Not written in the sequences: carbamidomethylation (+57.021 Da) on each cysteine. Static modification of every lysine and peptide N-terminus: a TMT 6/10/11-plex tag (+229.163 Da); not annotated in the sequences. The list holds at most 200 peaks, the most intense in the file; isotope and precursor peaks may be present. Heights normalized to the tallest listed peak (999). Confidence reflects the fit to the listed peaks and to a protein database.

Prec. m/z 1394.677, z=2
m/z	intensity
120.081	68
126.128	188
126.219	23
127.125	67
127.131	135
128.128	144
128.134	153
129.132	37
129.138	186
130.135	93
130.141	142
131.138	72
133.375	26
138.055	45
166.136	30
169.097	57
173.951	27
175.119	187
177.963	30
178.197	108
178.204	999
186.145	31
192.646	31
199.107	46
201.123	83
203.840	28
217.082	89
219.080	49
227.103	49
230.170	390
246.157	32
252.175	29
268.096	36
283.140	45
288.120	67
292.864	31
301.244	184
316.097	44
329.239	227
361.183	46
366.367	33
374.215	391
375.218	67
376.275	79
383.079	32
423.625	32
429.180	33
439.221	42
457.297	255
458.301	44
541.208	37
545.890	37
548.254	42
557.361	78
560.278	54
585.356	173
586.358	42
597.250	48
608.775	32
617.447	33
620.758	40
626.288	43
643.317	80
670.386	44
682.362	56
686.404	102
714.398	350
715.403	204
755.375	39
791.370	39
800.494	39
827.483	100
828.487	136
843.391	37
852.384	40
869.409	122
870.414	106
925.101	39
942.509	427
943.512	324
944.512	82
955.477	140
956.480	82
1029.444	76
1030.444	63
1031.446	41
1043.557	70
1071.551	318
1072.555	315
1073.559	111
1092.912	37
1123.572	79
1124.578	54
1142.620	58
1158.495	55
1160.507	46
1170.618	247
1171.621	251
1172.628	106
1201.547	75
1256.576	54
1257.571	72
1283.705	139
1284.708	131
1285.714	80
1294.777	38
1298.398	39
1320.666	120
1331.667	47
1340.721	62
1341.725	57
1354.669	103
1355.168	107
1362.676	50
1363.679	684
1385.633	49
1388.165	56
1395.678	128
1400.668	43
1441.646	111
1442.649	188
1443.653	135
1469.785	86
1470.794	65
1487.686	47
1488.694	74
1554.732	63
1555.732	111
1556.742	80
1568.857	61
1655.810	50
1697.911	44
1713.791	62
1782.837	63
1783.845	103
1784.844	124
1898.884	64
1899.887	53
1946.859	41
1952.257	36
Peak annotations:
* 126.128 = reporter
* 127.125 = reporter
* 127.131 = reporter
* 128.128 = reporter
* 128.134 = reporter
* 129.132 = reporter
* 129.138 = reporter
* 130.135 = reporter
* 130.141 = reporter
* 131.138 = reporter
* 175.119 = y(1)
* 230.170 = cleaved tag
* 246.157 = y(2)
* 301.244 = a(1)
* 329.239 = b(1)
* 374.215 = y(3)
* 375.218 = y(3) 13C
* 457.297 = b(2)
* 458.301 = b(2) 13C
* 557.361 = a(3)
* 560.278 = y(5)
* 585.356 = b(3)
* 586.358 = b(3) 13C
* 643.317 = y(6)-CH4SO
* 686.404 = a(4)
* 714.398 = b(4)
* 715.403 = b(4) 13C
* 827.483 = b(5)
* 869.409 = y(8)-CH4SO
* 870.414 = y(8)-CH4SO 13C
* 942.509 = b(6)
* 943.512 = b(6) 13C
* 944.512 = b(6) 13C2
* 1029.444 = y(9)-CH4SO
* 1030.444 = y(9)-CH4SO 13C
* 1031.446 = y(9)-CH4SO 13C2
* 1043.557 = a(7)
* 1071.551 = b(7)
* 1072.555 = b(7) 13C
* 1073.559 = b(7) 13C2
* 1142.620 = a(8)
* 1170.618 = b(8)
* 1171.621 = b(8) 13C
* 1172.628 = b(8) 13C2
* 1256.576 = y(11)-CH4SO
* 1257.571 = y(11)-CH4SO 13C
* 1283.705 = b(9)
* 1284.708 = b(9) 13C
* 1285.714 = b(9) 13C2
* 1340.721 = b(10)
* 1341.725 = b(10) 13C
* 1362.676 = precursor-CH4SO 2+
* 1441.646 = y(13)-CH4SO
* 1442.649 = y(13)-CH4SO 13C
* 1443.653 = y(13)-CH4SO 13C2
* 1554.732 = y(14)-CH4SO
* 1555.732 = y(14)-CH4SO 13C
* 1556.742 = y(14)-CH4SO 13C2
* 1782.837 = y(16)-CH4SO
* 1783.845 = y(16)-CH4SO 13C
* 1784.844 = y(16)-CH4SO 13C2
Assignment: VQQEIDEVIGQVQCPEM(ox)ADQAR [0.99]
Mods: oxidation on M17 | Formula: C112[13C]4H191N32[15N]O42S2 | Calculated monoisotopic mass: 2787.3370 Da | Intensity explained: 59% | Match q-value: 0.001 | From protein: Cytochrome P450 (Cyp2d22, Q9JKY7) | Position in protein: 334-355 | Taxon: Mus musculus | Observed mass: 2787.339 Da

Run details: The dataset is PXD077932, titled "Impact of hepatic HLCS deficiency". The sample material stems from Mus musculus. The sample: run type: fraction series; material: liver; genotype: Hlcs floxed; time: 24 h fasted; tmt mix: eGFP-injected control and iCre-injected Hlcs liver knockout; fraction: 19. Proteolysis: trypsin. The mass spectrometer used was Orbitrap Fusion Lumos, with HCD as the fragmentation method.